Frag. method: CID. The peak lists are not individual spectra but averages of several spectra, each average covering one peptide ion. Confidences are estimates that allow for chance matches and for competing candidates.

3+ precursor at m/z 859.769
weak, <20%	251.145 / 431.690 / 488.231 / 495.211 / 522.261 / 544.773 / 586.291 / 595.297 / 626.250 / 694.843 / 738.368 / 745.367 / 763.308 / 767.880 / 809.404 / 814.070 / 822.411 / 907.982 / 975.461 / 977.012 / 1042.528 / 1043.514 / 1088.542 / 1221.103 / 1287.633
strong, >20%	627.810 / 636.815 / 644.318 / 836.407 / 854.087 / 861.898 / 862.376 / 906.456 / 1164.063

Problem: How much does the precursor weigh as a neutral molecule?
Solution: Take the m/z, subtract 1.00728, multiply what remains by 3, and you get 2576.285 Da.

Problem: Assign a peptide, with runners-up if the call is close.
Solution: HIEDMHVLITTPFHPAYVTAER - very strong

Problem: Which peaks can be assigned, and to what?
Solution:
  738.368 y6
  809.404 y7
  906.456 y8
  1043.514 y9
  522.261 y9²⁺
  1287.633 y11
  644.318 y11²⁺
  694.843 y12²⁺
  745.367 y13²⁺
  907.982 y16²⁺
  1164.063 y20²⁺
  814.070 y21³⁺
  251.145 b2
  495.211 b4
  626.250 b5
  763.308 b6
  862.376 b7
  431.690 b7²⁺
  975.461 b8
  488.231 b8²⁺
  1088.542 b9
  544.773 b9²⁺
  595.297 b10²⁺
  767.880 b13²⁺
  836.407 b14²⁺
  586.291 b10-H2O²⁺
  636.815 b11-H2O²⁺
  854.087 precursor-NH3³⁺